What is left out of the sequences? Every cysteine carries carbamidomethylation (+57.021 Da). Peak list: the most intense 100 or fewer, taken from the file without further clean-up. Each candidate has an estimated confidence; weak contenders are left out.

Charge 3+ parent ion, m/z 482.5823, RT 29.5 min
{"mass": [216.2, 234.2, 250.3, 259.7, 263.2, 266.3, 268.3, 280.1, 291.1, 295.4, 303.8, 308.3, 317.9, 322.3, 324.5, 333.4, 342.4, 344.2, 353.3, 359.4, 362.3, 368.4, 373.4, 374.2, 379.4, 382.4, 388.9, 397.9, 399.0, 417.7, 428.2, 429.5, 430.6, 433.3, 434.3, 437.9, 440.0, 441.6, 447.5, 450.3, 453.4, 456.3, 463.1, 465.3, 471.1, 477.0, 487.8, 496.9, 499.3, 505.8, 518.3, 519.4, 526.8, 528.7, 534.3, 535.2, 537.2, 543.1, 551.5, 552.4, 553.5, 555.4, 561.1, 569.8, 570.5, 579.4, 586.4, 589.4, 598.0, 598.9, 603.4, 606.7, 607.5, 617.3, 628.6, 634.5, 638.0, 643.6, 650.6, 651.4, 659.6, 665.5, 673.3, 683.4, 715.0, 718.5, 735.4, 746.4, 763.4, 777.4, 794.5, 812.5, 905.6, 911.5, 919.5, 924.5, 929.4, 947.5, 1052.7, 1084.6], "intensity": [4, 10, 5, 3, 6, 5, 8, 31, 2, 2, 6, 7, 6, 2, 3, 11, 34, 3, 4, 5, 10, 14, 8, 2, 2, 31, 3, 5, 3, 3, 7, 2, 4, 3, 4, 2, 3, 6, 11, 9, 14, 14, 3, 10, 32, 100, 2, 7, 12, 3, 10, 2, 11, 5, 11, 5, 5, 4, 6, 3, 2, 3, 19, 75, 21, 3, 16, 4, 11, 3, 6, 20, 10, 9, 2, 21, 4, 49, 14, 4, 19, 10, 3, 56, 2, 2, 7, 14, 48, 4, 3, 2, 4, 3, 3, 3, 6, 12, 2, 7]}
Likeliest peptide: CFARVEPSHKSK
Assignment confidence: 0.99
Modifications: only the fixed ones | Calculated monoisotopic mass: 1444.7245 Da | Mass error: +0.4 ppm | Share of listed intensity explained: 63% | Species: Pogona vitticeps | Observed mass: 1444.725 Da | Order taken from the database: A3-R4
Labelled peaks: y2-H2O = 216.2, y2 = 234.2, b4^2 = 268.3, a2 = 280.1, y6-H2O^2 = 333.4, y6^2 = 342.4, y3-H2O = 344.2, y3 = 362.3, b6^2 = 382.4, y8-H2O^2 = 447.5, y8^2 = 456.3, b8-H2O^2 = 465.3, precursor-H2O^3 = 477.0, y4 = 499.3, b4-NH3 = 518.3, b4-NH3 iso1 = 519.4, y10^2 = 569.8, y5 = 586.4, b10-H2O^2 = 598.0, b10^2 = 606.7, b5-NH3 = 617.3, b5 or y11-H2O^2 = 634.5, y11^2 = 643.6, b11^2 = 650.6, y6-H2O = 665.5, y6 = 683.4, b6-NH3 = 746.4, b6 = 763.4, y7 = 812.5, y8 = 911.5, b8 = 947.5, b9 = 1084.6

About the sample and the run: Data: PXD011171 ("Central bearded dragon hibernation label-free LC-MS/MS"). The biological material was derived from Pogona vitticeps. Protease used: trypsin. Instrument for these spectra: Orbitrap Fusion Lumos. Fragment tolerance: 0.5 m/z.